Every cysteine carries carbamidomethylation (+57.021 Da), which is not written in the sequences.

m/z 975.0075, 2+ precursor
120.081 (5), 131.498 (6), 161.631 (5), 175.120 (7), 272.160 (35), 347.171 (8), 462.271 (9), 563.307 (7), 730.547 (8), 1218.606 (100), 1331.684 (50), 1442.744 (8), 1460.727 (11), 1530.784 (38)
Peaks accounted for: 120.081 [imm F]; 175.120 [y(1)]; 272.160 [b(3)]; 347.171 [int(FAQ)]; 462.271 [y(4)]; 563.307 [y(5)]; 1218.606 [y(11)]; 1331.684 [y(12)]; 1442.744 [y(13)-NH3]; 1530.784 [y(14)]
Proposed peptide: SALFAQINQGENITSSLR - 90%
Modifications: none
Formula: C83H137N25O29
Theoretical neutral mass: 1948.0014 Da
Error: -0.5 ppm
Intensity explained: 90%
Backbone bonds with an ion: 7 of 17
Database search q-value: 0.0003
Protein: Adenylyl cyclase-associated protein (LOC113502194, A0A7E5WFG4)
Location: 321-338
Protein's organism: Trichoplusia ni
Measured neutral mass: 1948.000 Da

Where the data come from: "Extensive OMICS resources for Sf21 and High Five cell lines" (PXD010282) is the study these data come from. Species in the dataset: Spodoptera frugiperda and Trichoplusia ni. Experimental condition: strain: High Five; material: cells; extract: tryptic peptides, high pH reversed-phase prefractionated; method: MaxQuant Andromeda peak list, HCD FTMS. Peptides were generated by digestion with trypsin. Charge deconvolution was applied to those fragments whose charge was readable.